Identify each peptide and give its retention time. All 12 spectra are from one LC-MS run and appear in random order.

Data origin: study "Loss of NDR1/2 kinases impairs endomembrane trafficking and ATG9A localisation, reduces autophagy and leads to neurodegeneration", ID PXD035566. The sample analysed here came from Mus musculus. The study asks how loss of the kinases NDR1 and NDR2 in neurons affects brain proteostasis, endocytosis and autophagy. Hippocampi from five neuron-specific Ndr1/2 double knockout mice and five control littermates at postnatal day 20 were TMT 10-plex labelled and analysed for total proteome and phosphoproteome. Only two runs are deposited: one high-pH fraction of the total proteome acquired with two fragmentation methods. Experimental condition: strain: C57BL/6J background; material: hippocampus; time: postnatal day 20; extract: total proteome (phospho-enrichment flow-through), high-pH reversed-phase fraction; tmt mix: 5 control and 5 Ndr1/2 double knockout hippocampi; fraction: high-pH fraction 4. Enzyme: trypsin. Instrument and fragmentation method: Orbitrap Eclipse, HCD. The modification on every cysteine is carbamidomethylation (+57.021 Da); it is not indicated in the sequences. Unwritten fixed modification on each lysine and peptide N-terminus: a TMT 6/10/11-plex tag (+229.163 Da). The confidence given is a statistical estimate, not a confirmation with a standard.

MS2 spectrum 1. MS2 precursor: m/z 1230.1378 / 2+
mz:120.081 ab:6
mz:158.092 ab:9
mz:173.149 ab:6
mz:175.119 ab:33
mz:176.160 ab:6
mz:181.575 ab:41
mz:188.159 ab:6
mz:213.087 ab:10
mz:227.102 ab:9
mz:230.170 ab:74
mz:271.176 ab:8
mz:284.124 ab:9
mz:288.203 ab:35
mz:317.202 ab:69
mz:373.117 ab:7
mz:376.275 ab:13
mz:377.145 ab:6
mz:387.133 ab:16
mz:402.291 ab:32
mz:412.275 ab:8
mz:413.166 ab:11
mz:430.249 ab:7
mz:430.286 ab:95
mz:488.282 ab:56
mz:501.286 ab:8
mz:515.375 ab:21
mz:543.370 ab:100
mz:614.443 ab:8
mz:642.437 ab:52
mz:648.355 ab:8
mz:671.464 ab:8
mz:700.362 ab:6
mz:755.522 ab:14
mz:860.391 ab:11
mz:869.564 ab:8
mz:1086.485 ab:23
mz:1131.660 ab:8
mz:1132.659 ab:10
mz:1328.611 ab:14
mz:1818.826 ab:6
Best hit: SLLVINFDLEPECPDAELR (confidence 99%)
Matched peaks:
- Imm-F, 120.081
- y1-NH3, 158.092
- y1, 175.119
- internal-PD, 213.087
- internal-EP, 227.102
- tag ion, 230.170
- y2-NH3, 271.176
- internal-PDA, 284.124
- y2, 288.203
- b1, 317.202
- internal-CPD, 373.117
- internal-NFD, 377.145
- internal-PEC, 387.133
- a2, 402.291
- b2-H2O, 412.275
- internal-PDAE, 413.166
- b2, 430.286
- y4, 488.282
- a3, 515.375
- b3, 543.370
- a4, 614.443
- b4, 642.437
- y6, 700.362
- b5, 755.522
- y7, 860.391
- b6, 869.564
- y9, 1086.485
- b8, 1131.660
- b8 iso1, 1132.659
- y11, 1328.611
RT: 154.3 min

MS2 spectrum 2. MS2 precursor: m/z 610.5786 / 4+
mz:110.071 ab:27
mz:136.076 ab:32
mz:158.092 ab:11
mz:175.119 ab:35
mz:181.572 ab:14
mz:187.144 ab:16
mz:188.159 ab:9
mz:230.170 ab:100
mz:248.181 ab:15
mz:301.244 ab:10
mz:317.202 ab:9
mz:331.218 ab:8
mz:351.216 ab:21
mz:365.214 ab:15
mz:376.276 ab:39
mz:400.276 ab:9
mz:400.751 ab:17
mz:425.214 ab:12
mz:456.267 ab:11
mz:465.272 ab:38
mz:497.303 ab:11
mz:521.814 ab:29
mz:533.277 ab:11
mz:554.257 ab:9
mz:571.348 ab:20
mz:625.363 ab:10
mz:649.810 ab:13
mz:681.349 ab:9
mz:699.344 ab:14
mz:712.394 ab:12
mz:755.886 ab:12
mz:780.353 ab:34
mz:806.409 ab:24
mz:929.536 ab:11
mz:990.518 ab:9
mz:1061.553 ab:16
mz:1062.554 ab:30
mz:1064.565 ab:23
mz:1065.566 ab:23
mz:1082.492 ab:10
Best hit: RAGQSVTIVAQYRPEEYSR (confidence 99%)
Matched peaks:
- Imm-Y, 136.076
- y1-NH3, 158.092
- y1, 175.119
- tag ion, 230.170
- b5^2, 365.214
- y3, 425.214
- b7-H2O^2, 456.267
- b7^2, 465.272
- b3-NH3, 497.303
- b8^2, 521.814
- y4, 554.257
- b9^2, 571.348
- b4-NH3, 625.363
- y10^2, 649.810
- y11^2, 699.344
- b5-NH3, 712.394
- y12^2, 755.886
- y6, 780.353
- y13^2, 806.409
- b7, 929.536
- y8-NH3, 1082.492
RT: 53.9 min

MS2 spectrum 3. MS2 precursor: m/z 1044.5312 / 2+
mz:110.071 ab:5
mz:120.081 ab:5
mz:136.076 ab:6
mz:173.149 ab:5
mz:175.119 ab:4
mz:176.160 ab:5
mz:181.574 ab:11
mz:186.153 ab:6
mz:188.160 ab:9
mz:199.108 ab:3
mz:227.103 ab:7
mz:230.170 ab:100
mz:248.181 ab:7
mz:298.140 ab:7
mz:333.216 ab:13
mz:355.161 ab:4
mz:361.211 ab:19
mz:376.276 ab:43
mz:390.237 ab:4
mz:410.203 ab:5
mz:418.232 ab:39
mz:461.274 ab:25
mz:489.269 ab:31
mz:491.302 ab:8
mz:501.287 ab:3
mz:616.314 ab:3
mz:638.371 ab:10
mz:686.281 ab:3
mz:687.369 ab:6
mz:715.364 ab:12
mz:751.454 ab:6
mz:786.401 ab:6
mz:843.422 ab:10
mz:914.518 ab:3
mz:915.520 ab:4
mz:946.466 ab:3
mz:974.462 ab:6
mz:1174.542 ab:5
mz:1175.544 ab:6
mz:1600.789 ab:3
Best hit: MGAPEAGMAEYLFDK (confidence 99%)
Matched peaks:
- Imm-F, 120.081
- Imm-Y, 136.076
- internal-PE-CO, 199.108
- internal-PE, 227.103
- tag ion, 230.170
- internal-APE, 298.140
- a1, 333.216
- internal-GAPE, 355.161
- b1, 361.211
- y1, 376.276
- a2, 390.237
- b2, 418.232
- a3, 461.274
- b3, 489.269
- y2, 491.302
- y3, 638.371
- a5, 687.369
- b5, 715.364
- y4, 751.454
- b6, 786.401
- b7, 843.422
- y5, 914.518
- a8, 946.466
- b8, 974.462
- b10, 1174.542
- b10 iso1, 1175.544
RT: 136.4 min

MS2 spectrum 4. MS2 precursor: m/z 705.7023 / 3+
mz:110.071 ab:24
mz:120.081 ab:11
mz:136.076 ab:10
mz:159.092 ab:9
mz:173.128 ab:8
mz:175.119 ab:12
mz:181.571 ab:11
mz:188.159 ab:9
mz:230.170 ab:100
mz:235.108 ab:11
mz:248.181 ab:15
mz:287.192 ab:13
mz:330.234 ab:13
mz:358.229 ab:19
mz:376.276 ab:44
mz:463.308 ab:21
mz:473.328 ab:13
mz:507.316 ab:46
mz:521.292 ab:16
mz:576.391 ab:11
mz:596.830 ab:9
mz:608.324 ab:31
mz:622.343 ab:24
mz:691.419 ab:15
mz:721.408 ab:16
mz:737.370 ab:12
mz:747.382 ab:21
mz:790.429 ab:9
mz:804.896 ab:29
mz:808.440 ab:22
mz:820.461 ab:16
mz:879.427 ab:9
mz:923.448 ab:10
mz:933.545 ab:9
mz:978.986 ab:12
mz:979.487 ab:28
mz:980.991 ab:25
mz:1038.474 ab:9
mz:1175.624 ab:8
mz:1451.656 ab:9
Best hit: GAYSLSIRDWDDMK (confidence 99%)
Matched peaks:
- Imm-Y, 136.076
- Imm-W, 159.092
- tag ion, 230.170
- internal-AY, 235.108
- b1, 287.192
- a2, 330.234
- b2, 358.229
- y1, 376.276
- y2, 507.316
- b3, 521.292
- b9^2, 596.830
- b4, 608.324
- y3, 622.343
- b5, 721.408
- y4, 737.370
- b11^2, 747.382
- b6-H2O, 790.429
- b12^2, 804.896
- b6, 808.440
- y5, 923.448
- y6, 1038.474
- b9-NH3, 1175.624
RT: 104.1 min

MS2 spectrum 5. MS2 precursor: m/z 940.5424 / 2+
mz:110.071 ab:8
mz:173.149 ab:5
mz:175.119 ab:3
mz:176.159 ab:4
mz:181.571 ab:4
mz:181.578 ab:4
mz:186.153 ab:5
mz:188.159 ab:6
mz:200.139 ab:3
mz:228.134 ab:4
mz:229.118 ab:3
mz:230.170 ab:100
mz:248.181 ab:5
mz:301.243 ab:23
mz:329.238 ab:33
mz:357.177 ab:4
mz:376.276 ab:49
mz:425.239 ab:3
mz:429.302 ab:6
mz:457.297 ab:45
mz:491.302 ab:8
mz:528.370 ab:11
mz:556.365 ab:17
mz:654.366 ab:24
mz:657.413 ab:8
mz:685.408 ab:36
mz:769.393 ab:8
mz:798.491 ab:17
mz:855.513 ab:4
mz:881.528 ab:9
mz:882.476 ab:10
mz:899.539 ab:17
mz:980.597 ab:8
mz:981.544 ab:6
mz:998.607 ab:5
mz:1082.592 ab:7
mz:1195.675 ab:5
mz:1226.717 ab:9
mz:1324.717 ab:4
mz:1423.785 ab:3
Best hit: VQVELTVLDYDK (confidence 99%)
Matched peaks:
- internal-QV-CO, 200.139
- internal-QV, 228.134
- internal-VE, 229.118
- tag ion, 230.170
- a1, 301.243
- b1, 329.238
- internal-QVE, 357.177
- y1, 376.276
- a2, 429.302
- b2, 457.297
- y2, 491.302
- a3, 528.370
- b3, 556.365
- y3, 654.366
- a4, 657.413
- b4, 685.408
- y4, 769.393
- b5, 798.491
- b6-H2O, 881.528
- y5, 882.476
- b6, 899.539
- b7-H2O, 980.597
- y6, 981.544
- b7, 998.607
- y7, 1082.592
- y8, 1195.675
- b9, 1226.717
- y9, 1324.717
- y10, 1423.785
RT: 123.2 min

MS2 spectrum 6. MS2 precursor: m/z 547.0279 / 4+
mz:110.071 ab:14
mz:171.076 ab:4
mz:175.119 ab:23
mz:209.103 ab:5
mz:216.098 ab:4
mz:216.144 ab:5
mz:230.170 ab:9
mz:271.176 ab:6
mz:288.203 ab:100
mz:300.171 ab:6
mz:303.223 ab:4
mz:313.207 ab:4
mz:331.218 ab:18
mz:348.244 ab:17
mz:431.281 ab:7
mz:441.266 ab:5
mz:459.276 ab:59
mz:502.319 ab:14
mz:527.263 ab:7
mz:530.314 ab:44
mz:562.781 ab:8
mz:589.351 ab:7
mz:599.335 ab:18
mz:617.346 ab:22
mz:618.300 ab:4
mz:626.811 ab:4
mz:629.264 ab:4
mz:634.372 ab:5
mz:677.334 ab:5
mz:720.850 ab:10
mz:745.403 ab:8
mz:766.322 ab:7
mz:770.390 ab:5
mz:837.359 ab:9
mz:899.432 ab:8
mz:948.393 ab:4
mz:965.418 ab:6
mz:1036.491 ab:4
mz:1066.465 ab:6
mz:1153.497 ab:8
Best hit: TQASQSTQAHENNRDIR (confidence 99%)
Matched peaks:
- Imm-H, 110.071
- y1, 175.119
- internal-AH, 209.103
- internal-SQ, 216.098
- tag ion, 230.170
- y2-NH3, 271.176
- y2, 288.203
- a1, 303.223
- b1, 331.218
- a2, 431.281
- b2-H2O, 441.266
- b2, 459.276
- a3, 502.319
- y8^2, 527.263
- b3, 530.314
- y9^2, 562.781
- a4, 589.351
- b4-H2O, 599.335
- b4, 617.346
- y10-NH3^2, 618.300
- y10^2, 626.811
- y11^2, 677.334
- y12^2, 720.850
- b5, 745.403
- y6-NH3, 770.390
- y7-NH3, 899.432
- y8-NH3, 1036.491
RT: 20.9 min

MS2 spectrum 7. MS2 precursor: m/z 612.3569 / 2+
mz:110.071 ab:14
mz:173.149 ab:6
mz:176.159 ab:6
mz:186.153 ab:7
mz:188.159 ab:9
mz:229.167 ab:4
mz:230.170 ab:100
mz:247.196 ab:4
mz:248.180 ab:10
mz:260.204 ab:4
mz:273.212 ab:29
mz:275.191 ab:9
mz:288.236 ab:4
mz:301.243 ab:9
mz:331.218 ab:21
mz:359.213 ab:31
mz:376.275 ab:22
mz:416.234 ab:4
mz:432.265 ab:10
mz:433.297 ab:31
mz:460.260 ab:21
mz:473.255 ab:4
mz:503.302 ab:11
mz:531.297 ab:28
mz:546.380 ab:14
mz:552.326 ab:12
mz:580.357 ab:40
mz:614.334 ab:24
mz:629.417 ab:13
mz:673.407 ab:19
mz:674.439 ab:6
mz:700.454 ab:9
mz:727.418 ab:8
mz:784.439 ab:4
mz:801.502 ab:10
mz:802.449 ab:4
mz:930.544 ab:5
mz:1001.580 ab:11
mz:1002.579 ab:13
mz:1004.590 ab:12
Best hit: ETAM(ox)IGK (confidence 99%)
Matched peaks:
- tag ion, 230.170
- a1, 331.218
- b1, 359.213
- y1, 376.275
- a2, 432.265
- y2, 433.297
- b2, 460.260
- a3, 503.302
- b3, 531.297
- y3, 546.380
- precursor-CH4SO^2, 580.357
- b4-CH4SO, 614.334
- y4-CH4SO, 629.417
- y5-CH4SO, 700.454
- b5-CH4SO, 727.418
- b6-CH4SO, 784.439
- y6-CH4SO, 801.502
RT: 40.4 min

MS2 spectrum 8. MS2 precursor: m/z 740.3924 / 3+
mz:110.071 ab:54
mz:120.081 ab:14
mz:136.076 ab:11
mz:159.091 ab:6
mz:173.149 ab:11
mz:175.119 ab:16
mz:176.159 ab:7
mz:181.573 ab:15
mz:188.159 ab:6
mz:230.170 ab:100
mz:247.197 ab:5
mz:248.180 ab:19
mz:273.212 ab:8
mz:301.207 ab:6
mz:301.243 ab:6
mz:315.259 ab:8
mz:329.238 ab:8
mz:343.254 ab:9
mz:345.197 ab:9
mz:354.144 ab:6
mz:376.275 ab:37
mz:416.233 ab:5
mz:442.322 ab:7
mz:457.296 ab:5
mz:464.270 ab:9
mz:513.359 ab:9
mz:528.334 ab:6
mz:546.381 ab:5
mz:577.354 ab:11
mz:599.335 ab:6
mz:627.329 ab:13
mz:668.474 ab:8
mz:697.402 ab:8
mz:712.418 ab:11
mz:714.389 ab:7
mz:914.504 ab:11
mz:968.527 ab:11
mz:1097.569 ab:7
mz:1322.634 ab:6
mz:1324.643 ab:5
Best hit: AYLYLDEAHSIGALGPSGR (confidence 99%)
Matched peaks:
- Imm-H, 110.071
- Imm-Y, 136.076
- y1, 175.119
- tag ion, 230.170
- a1, 273.212
- b1, 301.207
- b2, 464.270
- b3, 577.354
- y8, 714.389
- y10, 914.504
- b6, 968.527
- b7, 1097.569
RT: 105.3 min

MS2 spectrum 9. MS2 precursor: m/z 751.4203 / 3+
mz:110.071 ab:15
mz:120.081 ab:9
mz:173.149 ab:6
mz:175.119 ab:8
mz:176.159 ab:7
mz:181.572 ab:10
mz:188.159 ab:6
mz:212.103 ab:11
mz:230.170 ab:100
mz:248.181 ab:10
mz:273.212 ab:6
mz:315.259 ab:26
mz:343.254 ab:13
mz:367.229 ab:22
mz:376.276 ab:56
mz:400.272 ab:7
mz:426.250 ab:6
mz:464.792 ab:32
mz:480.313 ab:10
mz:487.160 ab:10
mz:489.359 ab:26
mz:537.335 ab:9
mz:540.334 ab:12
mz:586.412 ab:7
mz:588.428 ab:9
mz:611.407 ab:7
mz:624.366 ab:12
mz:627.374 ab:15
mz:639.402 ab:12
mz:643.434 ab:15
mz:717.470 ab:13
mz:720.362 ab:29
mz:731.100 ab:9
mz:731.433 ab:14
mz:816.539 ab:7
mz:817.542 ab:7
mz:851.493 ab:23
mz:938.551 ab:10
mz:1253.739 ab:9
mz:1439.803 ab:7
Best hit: HIGSINPNCDVVEVIK (confidence 99%)
Matched peaks:
- Imm-H, 110.071
- tag ion, 230.170
- b1, 367.229
- y1, 376.276
- b6^2, 426.250
- b2, 480.313
- internal-PNCD, 487.160
- y2, 489.359
- b3, 537.335
- y3, 588.428
- b4, 624.366
- y4, 717.470
- y5, 816.539
- b6, 851.493
RT: 90.4 min

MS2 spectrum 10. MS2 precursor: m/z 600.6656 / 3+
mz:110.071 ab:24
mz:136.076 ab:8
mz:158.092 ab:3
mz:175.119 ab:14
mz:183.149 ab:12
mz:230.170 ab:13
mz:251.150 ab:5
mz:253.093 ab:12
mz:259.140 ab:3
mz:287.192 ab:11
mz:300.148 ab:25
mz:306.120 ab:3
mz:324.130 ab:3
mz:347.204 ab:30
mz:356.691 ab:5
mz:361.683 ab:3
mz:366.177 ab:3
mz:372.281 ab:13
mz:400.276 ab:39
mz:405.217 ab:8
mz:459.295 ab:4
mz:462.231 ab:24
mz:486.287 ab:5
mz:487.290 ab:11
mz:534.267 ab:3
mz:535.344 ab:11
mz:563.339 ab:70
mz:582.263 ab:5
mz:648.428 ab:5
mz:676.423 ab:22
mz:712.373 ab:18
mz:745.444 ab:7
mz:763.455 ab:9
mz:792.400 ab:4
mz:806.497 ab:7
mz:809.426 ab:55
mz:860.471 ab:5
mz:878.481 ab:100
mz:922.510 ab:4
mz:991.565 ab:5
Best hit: GLYLSDIPLHDATR (confidence 99%)
Matched peaks:
- Imm-H, 110.071
- Imm-Y, 136.076
- y1-NH3, 158.092
- y1, 175.119
- tag ion, 230.170
- internal-LH, 251.150
- internal-HD, 253.093
- y2-NH3, 259.140
- b1, 287.192
- y5^2, 300.148
- internal-HDA, 324.130
- y3, 347.204
- y6^2, 356.691
- internal-LHD, 366.177
- a2, 372.281
- b2, 400.276
- y7^2, 405.217
- y4, 462.231
- internal-PLHDA, 534.267
- a3, 535.344
- b3, 563.339
- y5-NH3, 582.263
- a4, 648.428
- b4, 676.423
- y6, 712.373
- b5-H2O, 745.444
- b5, 763.455
- y7-NH3, 792.400
- y7, 809.426
- b6-H2O, 860.471
- b6, 878.481
- y8, 922.510
- b7, 991.565
RT: 94.4 min

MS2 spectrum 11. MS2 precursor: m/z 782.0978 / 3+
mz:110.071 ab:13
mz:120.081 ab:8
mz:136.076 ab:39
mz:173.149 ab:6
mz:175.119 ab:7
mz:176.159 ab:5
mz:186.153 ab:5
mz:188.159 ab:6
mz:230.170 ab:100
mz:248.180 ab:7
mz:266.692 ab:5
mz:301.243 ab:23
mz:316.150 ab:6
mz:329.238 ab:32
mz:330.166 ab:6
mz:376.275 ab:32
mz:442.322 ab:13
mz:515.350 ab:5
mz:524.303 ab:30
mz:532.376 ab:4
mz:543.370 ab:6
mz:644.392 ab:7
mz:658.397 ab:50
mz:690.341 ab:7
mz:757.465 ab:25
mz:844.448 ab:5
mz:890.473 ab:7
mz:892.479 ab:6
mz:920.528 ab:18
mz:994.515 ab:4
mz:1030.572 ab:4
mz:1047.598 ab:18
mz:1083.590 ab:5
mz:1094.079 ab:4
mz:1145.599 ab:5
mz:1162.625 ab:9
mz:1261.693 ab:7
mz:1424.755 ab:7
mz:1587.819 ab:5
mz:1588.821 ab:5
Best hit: VITDVYYVDGTEVERK (confidence 99%)
Matched peaks:
- Imm-Y, 136.076
- tag ion, 230.170
- y2^2, 266.692
- a1, 301.243
- internal-TDV, 316.150
- b1, 329.238
- internal-ITD, 330.166
- y1, 376.275
- b2, 442.322
- y2-NH3, 515.350
- y7^2, 524.303
- y2, 532.376
- b3, 543.370
- y3-NH3, 644.392
- b4, 658.397
- b5, 757.465
- b6, 920.528
- y7-NH3, 1030.572
- y7, 1047.598
- b7, 1083.590
- y8-NH3, 1145.599
- y8, 1162.625
- y9, 1261.693
- y10, 1424.755
- y11, 1587.819
- y11 iso1, 1588.821
RT: 93.9 min

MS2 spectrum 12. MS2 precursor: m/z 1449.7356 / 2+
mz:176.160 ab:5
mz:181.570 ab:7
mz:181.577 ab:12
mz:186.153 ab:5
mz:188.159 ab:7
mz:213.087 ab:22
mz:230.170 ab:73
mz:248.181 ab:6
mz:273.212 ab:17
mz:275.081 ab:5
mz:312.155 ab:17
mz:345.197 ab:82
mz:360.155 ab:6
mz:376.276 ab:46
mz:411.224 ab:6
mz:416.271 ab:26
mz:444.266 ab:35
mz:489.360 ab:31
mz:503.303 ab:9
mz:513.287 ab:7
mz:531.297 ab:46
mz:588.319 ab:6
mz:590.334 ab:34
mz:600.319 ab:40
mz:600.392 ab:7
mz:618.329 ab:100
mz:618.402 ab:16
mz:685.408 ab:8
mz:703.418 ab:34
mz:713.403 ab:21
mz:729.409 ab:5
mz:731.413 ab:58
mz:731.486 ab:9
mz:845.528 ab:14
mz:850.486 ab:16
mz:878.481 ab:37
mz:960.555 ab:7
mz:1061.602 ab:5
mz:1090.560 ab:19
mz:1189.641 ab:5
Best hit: DVSSLFPDVVNCM(ox)QTDNLELK (confidence 99%)
Matched peaks:
- internal-PD, 213.087
- tag ion, 230.170
- internal-NC, 275.081
- internal-PDV, 312.155
- b1, 345.197
- internal-FPD, 360.155
- y1, 376.276
- internal-PDVV, 411.224
- a2, 416.271
- b2, 444.266
- y2, 489.360
- a3, 503.303
- b3-H2O, 513.287
- b3, 531.297
- a4, 590.334
- b4-H2O, 600.319
- y3-H2O, 600.392
- b4, 618.329
- y3, 618.402
- a5, 703.418
- b5-H2O, 713.403
- b5, 731.413
- y4, 731.486
- y5, 845.528
- a6, 850.486
- b6, 878.481
- y6, 960.555
- y7, 1061.602
- b8, 1090.560
RT: 141.5 min